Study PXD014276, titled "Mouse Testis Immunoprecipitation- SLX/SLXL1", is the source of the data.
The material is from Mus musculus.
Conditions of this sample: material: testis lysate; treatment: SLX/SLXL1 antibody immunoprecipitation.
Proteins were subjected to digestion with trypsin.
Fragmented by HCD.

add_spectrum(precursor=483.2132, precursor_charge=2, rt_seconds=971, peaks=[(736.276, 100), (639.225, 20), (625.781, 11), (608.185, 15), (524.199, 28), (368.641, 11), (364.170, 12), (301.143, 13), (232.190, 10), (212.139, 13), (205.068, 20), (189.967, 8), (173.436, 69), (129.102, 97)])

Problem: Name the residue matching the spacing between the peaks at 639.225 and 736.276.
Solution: The residue matching the gap of 97.051 is proline (P), residue mass 97.053.

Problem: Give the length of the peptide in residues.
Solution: Residues: 8.

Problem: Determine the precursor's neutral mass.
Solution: Applying (m/z − 1.00728) × 2 yields 964.412 Da.

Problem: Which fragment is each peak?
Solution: {"y6": 736.28, "y1-H2O": 129.10, "y4": 524.20, "y5": 639.23, "b2-H2O": 212.14, "y3": 364.17, "y6++": 368.64}

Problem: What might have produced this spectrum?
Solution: TKPDC(cam)C(cam)GK
Chance of being right: 99%